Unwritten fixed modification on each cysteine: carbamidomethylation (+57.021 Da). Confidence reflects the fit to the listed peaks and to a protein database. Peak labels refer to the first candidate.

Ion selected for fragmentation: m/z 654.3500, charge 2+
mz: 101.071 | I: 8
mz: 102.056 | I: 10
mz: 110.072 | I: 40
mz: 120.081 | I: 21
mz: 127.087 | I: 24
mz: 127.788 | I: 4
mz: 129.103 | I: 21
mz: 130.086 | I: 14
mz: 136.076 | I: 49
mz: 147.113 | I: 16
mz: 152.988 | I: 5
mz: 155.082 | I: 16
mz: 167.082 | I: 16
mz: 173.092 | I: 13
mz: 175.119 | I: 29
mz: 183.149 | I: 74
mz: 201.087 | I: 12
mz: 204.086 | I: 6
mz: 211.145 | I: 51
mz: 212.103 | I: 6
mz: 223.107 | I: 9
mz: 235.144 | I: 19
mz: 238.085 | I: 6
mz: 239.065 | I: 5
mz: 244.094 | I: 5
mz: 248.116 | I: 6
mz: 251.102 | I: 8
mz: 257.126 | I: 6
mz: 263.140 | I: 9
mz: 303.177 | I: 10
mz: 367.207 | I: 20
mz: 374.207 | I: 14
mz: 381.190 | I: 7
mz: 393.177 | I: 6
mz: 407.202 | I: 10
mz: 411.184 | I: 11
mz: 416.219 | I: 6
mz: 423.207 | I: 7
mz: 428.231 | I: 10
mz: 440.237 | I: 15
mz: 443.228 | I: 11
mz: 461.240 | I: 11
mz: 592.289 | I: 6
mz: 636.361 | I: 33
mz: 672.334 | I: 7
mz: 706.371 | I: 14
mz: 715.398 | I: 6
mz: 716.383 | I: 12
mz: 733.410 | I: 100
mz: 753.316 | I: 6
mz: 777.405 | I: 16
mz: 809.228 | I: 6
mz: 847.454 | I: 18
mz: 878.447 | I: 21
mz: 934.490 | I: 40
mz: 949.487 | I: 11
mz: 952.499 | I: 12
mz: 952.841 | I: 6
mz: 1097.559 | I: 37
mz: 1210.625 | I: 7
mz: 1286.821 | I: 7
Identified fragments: 175.12 [y1+ +R], 303.18 [y3+ +GA], 440.24 [y4+ +H], 636.36 [y6+ +PV], 733.41 [y7+ +P], 367.21 [y7++], 847.45 [y8+ +N], 934.49 [y9+ +S], 1097.56 [y10+ +Y], 1210.63 [y11+ +L], 211.15 [b2+ +PL], 374.21 [b3+ +Y], 461.24 [b4+ +S], 672.33 [b6+ +NP], 423.21 [y4-NH3+], 716.38 [y7-NH3+], 443.23 [b4-H2O+], 183.15 [a2+], 212.10 [int(NP)], 223.11 [int(YS-CO)], 251.10 [int(YS)], 110.07 [imm(H)], 136.08 [imm(Y)]
Interpretation: PLYSNPPVHGAR
Certainty: confident
Could also be: -
Modified residues: none
Molecular formula: C59H90N18O16
Theoretical neutral mass: 1306.6782 Da
Share of listed intensity explained: 60%
Cleavages seen: 9 of 11

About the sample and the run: Proteins were subjected to digestion with trypsin. Method used for fragmentation: HCD.